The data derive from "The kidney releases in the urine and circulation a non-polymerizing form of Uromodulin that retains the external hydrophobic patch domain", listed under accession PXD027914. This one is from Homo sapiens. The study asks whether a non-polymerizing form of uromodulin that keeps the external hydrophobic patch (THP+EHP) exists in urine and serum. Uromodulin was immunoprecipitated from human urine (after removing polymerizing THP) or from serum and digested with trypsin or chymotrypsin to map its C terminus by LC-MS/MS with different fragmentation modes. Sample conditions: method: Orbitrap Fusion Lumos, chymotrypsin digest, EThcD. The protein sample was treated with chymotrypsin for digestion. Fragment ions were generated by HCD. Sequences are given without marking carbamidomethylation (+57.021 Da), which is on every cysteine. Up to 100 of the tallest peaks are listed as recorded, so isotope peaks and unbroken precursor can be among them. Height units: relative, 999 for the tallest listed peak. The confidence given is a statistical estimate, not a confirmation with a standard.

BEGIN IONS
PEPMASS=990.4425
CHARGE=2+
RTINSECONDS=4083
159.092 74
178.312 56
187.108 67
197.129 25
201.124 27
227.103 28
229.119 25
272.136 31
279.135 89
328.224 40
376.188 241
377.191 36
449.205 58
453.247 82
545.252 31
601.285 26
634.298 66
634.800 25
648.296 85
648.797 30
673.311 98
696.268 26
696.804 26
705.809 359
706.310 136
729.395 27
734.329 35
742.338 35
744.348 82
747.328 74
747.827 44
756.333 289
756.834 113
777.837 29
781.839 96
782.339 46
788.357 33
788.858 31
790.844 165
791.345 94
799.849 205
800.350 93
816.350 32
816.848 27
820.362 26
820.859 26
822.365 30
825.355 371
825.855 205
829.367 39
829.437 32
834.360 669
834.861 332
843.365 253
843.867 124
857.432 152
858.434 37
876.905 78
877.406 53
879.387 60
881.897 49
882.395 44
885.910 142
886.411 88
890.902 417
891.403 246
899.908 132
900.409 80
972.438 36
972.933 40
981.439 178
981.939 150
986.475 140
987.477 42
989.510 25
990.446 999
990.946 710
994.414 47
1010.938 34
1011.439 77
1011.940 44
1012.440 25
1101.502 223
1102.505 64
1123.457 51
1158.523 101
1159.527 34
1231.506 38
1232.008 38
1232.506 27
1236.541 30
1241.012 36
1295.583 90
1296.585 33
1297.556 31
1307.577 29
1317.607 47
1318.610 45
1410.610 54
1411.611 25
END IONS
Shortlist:
- RDCLQALEDGHDTSSIY, probability 0.99
PTMs: only the fixed ones | Chemical formula: C81H126N24O32S | Calculated monoisotopic mass: 1978.8691 Da | Error: +0.7 ppm | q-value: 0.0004 | From protein: Angiopoietin-related protein 2 (ANGPTL2, Q9UKU9) | Organism: Homo sapiens | Order taken from the database: R1-D2, C3-L4
Annotated peaks:
* 201.124 = SI internal
* 272.136 = b2
* 545.252 = b4
* 648.296 = b11^2+
* 648.797 = b11^2+ 13C
* 673.311 = b5
* 696.804 = b12-18^2+
* 705.809 = b12^2+
* 706.310 = b12^2+ 13C
* 744.348 = b6
* 747.328 = b13-18^2+
* 747.827 = b13-18^2+ 13C
* 756.333 = b13^2+
* 756.834 = b13^2+ 13C
* 790.844 = b14-18^2+
* 791.345 = b14-18^2+ 13C
* 799.849 = b14^2+
* 800.350 = b14^2+ 13C
* 822.365 = y7
* 829.437 = a7
* 834.360 = b15-18^2+
* 834.861 = b15-18^2+ 13C
* 843.365 = b15^2+
* 843.867 = b15^2+ 13C
* 857.432 = b7
* 858.434 = b7 13C
* 879.387 = y8
* 890.902 = b16-18^2+
* 891.403 = b16-18^2+ 13C
* 899.908 = b16^2+
* 900.409 = b16^2+ 13C
* 981.439 = precursor-18^2+
* 981.939 = precursor-18^2+ 13C
* 986.475 = b8
* 987.477 = b8 13C
* 990.446 = precursor^2+
* 990.946 = precursor^2+ 13C
* 994.414 = y9
* 1101.502 = b9
* 1102.505 = b9 13C
* 1123.457 = y10
* 1158.523 = b10
* 1159.527 = b10 13C
* 1236.541 = y11
* 1295.583 = b11
* 1296.585 = b11 13C
* 1307.577 = y12
* 1410.610 = b12
* 1411.611 = b12 13C